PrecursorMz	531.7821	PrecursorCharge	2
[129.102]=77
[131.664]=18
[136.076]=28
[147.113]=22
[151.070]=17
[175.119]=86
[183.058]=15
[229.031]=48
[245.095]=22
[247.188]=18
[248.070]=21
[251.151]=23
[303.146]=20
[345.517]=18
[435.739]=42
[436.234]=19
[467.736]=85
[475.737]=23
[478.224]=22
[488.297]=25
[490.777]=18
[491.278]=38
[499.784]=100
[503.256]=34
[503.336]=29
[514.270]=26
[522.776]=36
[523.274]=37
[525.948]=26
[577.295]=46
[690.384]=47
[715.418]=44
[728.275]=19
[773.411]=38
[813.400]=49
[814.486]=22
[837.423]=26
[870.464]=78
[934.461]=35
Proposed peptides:
1. KPM(ox)IVTSDR 99%
Modified residues: oxidation on M3 | Elemental formula: C44H79N13O15S | Error: -4.0 ppm | Matched intensity: 48% | Bond coverage: 7 of 8 | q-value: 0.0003 | Taxon: Homo sapiens
Marked peaks: {"499.784": "prec-CH4SO^2", "175.119": "y1", "467.736": "y8^2", "870.464": "y8-CH4SO", "690.384": "y6", "577.295": "y5", "435.739": "y8-CH4SO^2", "773.411": "b7", "523.274": "prec-NH3^2", "522.776": "prec-H2O^2", "934.461": "y8", "837.423": "y7", "478.224": "y4"}

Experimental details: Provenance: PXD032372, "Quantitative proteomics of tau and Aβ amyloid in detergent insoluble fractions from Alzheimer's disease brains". The sample comes from Homo sapiens. Conditions of this sample: material: frontal cortex; clinical group: Alzheimer's disease. The proteins had been digested by trypsin. Peptides were fragmented with HCD and the spectra were recorded on Orbitrap Eclipse.